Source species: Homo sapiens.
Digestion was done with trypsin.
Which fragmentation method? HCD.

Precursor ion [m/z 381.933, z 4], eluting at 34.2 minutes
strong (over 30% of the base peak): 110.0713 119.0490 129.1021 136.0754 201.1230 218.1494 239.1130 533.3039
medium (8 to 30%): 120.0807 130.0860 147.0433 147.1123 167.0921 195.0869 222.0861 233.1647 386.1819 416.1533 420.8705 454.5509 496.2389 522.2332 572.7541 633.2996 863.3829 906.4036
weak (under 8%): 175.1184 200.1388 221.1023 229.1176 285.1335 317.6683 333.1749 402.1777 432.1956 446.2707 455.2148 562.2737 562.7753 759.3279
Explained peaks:
- 147.1123: y(1) +K
- 218.1494: y(2) +A
- 333.1749: y(3) +D
- 167.0921: y(3) 2+
- 496.2389: y(4) +Y
- 633.2996: y(5) +H
- 863.3829: y(7) +TQ[+0.9840]
- 432.1956: y(7) 2+
- 562.2737: y(9) 2+ +FL
- 420.8705: y(10) 3+ +H
- 454.5509: y(11) 3+ +T
- 402.1777: b(3) +YTH
- 129.1021: y(1)-H2O
- 130.0860: y(1)-NH3
- 200.1388: y(2)-H2O
- 201.1230: y(2)-NH3
- 221.1023: internal TH-H2O
- 239.1130: internal TH
- 285.1335: internal HF
- 386.1819: internal THF
- 416.1533: internal HYD
- 110.0713: imm. H
- 120.0807: imm. F
- 136.0754: imm. Y
- 562.7753: y(9) 2+ M+1
Proposed peptide: YTHFLTQ[+0.9840]HYDAK (near certain, 99%)
PTMs: deamidation on Q7 | Molecular formula: C71H97N17O21 | Theoretical neutral mass: 1523.7045 Da | Share of listed intensity explained: 71% | Organism: Homo sapiens | Measured neutral mass: 1523.703 Da | Order taken from the database: F4-L5, T6-Q7